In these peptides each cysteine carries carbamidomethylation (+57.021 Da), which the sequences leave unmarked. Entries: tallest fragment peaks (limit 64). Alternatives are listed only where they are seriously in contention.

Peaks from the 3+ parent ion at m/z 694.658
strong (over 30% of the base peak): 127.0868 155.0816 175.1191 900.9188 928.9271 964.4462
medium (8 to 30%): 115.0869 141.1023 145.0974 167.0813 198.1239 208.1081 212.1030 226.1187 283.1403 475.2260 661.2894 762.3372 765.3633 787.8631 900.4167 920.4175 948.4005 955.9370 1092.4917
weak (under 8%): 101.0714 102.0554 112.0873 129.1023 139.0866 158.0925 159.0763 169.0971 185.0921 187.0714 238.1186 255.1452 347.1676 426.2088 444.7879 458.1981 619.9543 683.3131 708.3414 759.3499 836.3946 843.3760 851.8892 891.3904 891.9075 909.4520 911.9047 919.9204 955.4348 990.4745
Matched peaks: 175.1191 y1 +R, 347.1676 y3 +GD, 475.2260 y4 +Q, 238.1186 y4^2, 661.2894 y6 +GE, 762.3372 y7 +T, 948.4005 y9 +GE, 964.4462 y19^2, 155.0816 b2 +GP, 158.0925 y1-NH3, 458.1981 y4-NH3, 955.4348 y19-H2O^2, 955.9370 y19-NH3^2, 127.0868 a2, 159.0763 int(TG), 167.0813 int(PS-H2O), 185.0921 int(PS), 187.0714 int(GE), 198.1239 int(PQ-CO), 226.1187 int(PQ), 283.1403 int(GPQ), 426.2088 int(PRGD), 101.0714 imm. Q, 102.0554 imm. E, 112.0873 imm. R-NH3
Proposed peptides:
1. GPSGPQGPRGDKGETGEQGDR, probability 90%
PTMs: none | Chemical formula: C82H132N30O34 | Bonds covered: 7 of 20 | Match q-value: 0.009 | Precursor neutral mass: 2080.952 Da | Order not shown by the fragments: G1-P2, S3-K12, G13-E14, G16-E17, G19-D20

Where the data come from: Digested with trypsin. Instrument: Q Exactive.